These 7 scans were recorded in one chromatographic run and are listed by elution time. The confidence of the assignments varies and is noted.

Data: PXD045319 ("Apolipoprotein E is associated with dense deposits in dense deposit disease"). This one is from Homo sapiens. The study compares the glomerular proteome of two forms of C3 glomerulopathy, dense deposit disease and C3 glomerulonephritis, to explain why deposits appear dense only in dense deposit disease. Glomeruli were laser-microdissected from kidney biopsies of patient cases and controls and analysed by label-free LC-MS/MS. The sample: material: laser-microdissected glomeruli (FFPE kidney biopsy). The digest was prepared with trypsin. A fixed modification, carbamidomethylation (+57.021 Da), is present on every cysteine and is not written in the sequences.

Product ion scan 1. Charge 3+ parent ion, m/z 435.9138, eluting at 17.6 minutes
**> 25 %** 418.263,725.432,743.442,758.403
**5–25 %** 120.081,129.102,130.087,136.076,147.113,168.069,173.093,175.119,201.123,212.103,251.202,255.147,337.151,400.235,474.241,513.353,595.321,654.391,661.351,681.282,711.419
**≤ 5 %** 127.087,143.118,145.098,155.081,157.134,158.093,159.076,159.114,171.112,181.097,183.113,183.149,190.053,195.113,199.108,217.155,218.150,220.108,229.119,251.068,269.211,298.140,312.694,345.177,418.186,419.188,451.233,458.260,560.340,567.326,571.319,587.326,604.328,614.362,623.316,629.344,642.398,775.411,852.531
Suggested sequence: no peptide assigned

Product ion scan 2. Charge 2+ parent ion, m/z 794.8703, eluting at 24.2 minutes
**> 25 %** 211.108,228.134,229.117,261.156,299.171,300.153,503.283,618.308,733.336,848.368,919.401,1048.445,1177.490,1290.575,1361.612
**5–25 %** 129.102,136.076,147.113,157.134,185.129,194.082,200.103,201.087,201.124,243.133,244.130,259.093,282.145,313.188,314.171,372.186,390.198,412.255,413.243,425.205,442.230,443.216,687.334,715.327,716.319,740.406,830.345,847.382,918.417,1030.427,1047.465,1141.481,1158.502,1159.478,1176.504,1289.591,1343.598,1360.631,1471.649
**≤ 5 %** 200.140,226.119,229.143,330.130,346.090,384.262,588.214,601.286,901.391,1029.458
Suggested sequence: VQALEEAN(deam)N(deam)DLENK, probability 95%
Peak labels:
ion	m/z
y1-H2O	129.102
y1	147.113
int(AL-CO)	157.134
int(AL)	185.129
int(QA)	200.103
a2	200.140
int(EA)	201.087
int(DL-CO)	201.124
b2-NH3	211.108
b2	228.134
int(DL)	229.117
int(LE)	243.133
y2-NH3	244.130
int(EE)	259.093
y2	261.156
b3-NH3	282.145
b3	299.171
int(QAL)	313.188
int(ALE)	314.171
int(EEA)	330.130
int(N(deam)N(deam)D)	346.090
y3-H2O	372.186
a4	384.262
y3	390.198
b4	412.255
int(QALE)	442.230
int(ALEE)	443.216
y4	503.283
y5-NH3	601.286
y5	618.308
y6-H2O	715.327
y6-NH3	716.319
y6	733.336
y7-H2O	830.345
y7	848.368
y8-H2O	901.391
y8	919.401
y9-H2O	1030.427
y9	1048.445
y10-H2O	1159.478
y10	1177.490
y11	1290.575
y12-H2O	1343.598
y12	1361.612
y13-H2O	1471.649

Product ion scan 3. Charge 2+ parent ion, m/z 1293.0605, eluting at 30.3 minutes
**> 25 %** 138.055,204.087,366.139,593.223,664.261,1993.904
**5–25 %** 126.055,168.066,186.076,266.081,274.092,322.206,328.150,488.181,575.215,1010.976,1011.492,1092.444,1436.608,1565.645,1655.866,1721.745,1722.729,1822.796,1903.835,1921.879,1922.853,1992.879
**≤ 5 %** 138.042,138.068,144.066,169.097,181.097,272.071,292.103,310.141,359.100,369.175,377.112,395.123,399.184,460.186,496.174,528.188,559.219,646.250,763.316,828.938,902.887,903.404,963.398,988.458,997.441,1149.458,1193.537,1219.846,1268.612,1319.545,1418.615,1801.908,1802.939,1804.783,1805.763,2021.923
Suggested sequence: SYSCQVTHEGSTVEK(fo)TVAPTECS, probability 90%
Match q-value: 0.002
Peak labels:
ion	m/z
int(AP)	169.097
y2	266.081
a3	310.141
int(PTE)	328.150
y3-H2O	377.112
y3	395.123
int(PTEC)	488.181
y4	496.174
y5-H2O	575.215
y5	593.223
y6-H2O	646.250
y6	664.261
b16-H2O(2+)	902.887
b8	963.398
b9	1092.444
b10	1149.458
b12-H2O	1319.545
b13-H2O	1418.615
b13	1436.608
b14	1565.645
b15	1721.745
b16-H2O	1804.783
b16-NH3	1805.763
b16	1822.796
b17-H2O	1903.835
b17	1921.879
b18	1992.879

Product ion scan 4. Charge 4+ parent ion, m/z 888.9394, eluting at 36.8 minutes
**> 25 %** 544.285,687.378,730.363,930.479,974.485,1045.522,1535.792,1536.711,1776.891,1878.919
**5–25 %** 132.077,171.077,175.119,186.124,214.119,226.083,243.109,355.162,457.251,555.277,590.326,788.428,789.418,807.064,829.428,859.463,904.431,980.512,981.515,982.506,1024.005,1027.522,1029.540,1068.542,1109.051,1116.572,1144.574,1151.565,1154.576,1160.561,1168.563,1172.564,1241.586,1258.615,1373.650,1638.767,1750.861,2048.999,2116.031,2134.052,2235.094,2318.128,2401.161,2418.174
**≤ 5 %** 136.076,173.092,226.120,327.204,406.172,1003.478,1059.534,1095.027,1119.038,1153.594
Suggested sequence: NVLSD(me)SRPAM(ox)APGSSHLGAPASTTTAADATPSGSLAR, probability 40%; alternatively NVLSDSR(me)PAM(ox)APGSSHLGAPASTTTAADATPSGSLAR, probability 35%; alternatively NVLSDSR(me)P(ox)AMAPGSSHLGAPASTTTAADATPSGSLAR, probability 5%; alternatively anything else, probability 20%
Peak labels, taking the likeliest candidate:
ion	m/z
int(TA)	173.092
y1	175.119
a2	186.124
b2	214.119
int(APG)	226.120
b3	327.204
y6	590.326
y7	687.378
y8	788.428
y9	859.463
b18(2+)	904.431
y10	974.485
b21(2+)	1024.005
y11-H2O	1027.522
y11	1045.522
b23-H2O(2+)	1109.051
y12	1116.572
a11	1144.574
b11-H2O	1154.576
b24(2+)	1168.563
b11	1172.564
b17	1750.861
b19	1878.919
b22-H2O	2116.031
b22	2134.052
b23	2235.094
b24-H2O	2318.128

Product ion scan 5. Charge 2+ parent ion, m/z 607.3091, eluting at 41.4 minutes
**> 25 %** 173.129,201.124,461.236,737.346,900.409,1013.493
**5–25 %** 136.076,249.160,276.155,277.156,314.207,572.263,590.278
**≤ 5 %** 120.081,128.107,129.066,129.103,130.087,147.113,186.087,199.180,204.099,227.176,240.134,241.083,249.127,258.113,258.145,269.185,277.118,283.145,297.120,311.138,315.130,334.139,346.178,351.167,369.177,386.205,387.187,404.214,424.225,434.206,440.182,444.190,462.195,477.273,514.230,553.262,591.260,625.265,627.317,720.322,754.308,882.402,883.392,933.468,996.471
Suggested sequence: SLLYFEGQEK, probability 99%
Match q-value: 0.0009
Peak labels:
ion	m/z
imm(F)	120.081
y1-H2O	129.103
y1-NH3	130.087
imm(Y)	136.076
y1	147.113
a2	173.129
int(GQ)	186.087
int(LL-CO)	199.180
b2	201.124
int(LL)	227.176
int(LY-CO)	249.160
y2-H2O	258.145
y2	276.155
int(FE)	277.118
int(LY)	277.156
int(YF-CO)	283.145
int(EGQ-H2O)	297.120
int(YF)	311.138
b3	314.207
int(EGQ)	315.130
int(FEG)	334.139
y6(2+)	369.177
y3-H2O	386.205
y3-NH3	387.187
y3	404.214
int(LYF)	424.225
int(YFE)	440.182
y4	461.236
int(FEGQ)	462.195
b4	477.273
int(LYFE)	553.262
y5-H2O	572.263
y5	590.278
y6-NH3	720.322
y6	737.346
y7-H2O	882.402
y7	900.409
y8-NH3	996.471
y8	1013.493

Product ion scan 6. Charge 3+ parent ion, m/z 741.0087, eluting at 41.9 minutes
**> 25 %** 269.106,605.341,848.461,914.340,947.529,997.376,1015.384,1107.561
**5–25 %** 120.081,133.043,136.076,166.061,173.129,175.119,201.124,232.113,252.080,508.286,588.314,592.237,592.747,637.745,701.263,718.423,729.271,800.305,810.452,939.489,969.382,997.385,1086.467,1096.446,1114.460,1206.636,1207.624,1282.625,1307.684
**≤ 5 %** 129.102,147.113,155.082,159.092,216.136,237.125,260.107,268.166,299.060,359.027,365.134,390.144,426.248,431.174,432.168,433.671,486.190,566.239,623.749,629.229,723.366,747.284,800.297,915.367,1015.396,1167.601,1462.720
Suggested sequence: no confident match

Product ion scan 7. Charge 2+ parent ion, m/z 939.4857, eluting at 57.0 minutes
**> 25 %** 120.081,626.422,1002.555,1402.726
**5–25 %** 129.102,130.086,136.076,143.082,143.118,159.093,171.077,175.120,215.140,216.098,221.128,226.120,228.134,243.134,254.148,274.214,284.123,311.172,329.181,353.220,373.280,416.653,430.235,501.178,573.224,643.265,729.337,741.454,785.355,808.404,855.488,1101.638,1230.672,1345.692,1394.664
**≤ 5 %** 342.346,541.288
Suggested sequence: LNTFGDEVFNDPK(ac)VLK, probability 90%
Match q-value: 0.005
Peak labels:
ion	m/z
imm(F)	120.081
y1-H2O	129.102
y1-NH3	130.086
imm(K(ac))	143.118
int(NT)	216.098
b2	228.134
b3-H2O	311.172
b3	329.181
y5	626.422
y6	741.454
y7	855.488
y8	1002.555
y9	1101.638
y10	1230.672
y11	1345.692
y12	1402.726